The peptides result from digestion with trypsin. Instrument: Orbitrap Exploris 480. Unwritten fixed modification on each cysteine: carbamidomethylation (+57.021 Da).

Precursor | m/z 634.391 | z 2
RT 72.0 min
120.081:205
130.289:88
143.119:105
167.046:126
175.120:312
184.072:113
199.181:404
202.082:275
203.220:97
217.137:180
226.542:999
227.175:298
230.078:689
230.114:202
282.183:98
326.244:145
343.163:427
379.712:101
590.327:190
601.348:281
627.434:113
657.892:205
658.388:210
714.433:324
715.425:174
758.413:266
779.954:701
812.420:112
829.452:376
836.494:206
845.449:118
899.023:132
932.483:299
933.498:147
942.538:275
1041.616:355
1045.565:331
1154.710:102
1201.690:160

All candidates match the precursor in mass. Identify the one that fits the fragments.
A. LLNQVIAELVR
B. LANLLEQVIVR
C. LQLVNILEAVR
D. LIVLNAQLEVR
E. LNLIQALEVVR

D, peptide LIVLNAQLEVR. How many b and y ions match? 4 for A, 2 for B, 2 for C, 6 for D and 2 for E.

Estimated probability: 98%
Ions assigned: 175.120 y1, 199.181 a2, 227.175 b2, 326.244 b3, 812.420 y7-NH3, 829.452 y7, 942.538 y8, 1041.616 y9